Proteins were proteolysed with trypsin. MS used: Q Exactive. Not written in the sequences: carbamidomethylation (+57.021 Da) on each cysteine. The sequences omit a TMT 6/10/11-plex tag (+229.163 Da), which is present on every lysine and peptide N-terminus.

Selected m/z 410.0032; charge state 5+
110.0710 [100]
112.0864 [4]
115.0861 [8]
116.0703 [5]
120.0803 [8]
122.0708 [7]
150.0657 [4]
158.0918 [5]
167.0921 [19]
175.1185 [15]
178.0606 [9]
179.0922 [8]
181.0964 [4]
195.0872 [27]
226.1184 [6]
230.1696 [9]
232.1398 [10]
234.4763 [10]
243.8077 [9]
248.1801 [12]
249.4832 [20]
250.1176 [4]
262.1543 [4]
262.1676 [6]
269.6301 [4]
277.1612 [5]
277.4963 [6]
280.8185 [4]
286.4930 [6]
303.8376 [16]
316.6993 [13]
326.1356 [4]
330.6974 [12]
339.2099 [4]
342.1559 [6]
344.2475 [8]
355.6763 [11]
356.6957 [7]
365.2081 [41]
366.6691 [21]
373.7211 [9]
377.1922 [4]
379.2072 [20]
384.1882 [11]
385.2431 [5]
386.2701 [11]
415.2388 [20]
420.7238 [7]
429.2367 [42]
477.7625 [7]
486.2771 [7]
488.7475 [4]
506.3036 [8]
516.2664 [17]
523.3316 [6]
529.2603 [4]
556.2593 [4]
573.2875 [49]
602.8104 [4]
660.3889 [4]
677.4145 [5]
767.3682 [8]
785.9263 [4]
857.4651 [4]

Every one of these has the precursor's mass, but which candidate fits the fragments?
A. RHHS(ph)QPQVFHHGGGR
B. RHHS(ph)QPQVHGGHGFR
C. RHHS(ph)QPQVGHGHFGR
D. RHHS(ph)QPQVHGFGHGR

Option C: RHHS(ph)QPQVGHGHFGR.

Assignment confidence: 0.99
Peak labels: imm(H) 110.0710, imm(R-NH3) 112.0864, imm(F) 120.0803, y1-NH3 158.0918, int. GH-CO 167.0921, y1 175.1185, int. GH 195.0872, int. QP 226.1184, tag ion 230.1696, y2 232.1398, b2++ 262.1676, b3++ 330.6974, int. GHF 342.1559, y6++ 355.6763, b4-H3PO4++ 365.2081, y3 379.2072, y7++ 384.1882, b1 386.2701, b5-H3PO4++ 429.2367, b6-H3PO4++ 477.7625, b2-NH3 506.3036, y4 516.2664, b2 523.3316, y5-NH3 556.2593, y5 573.2875, b3 660.3889, y7 767.3682, b5-H3PO4 857.4651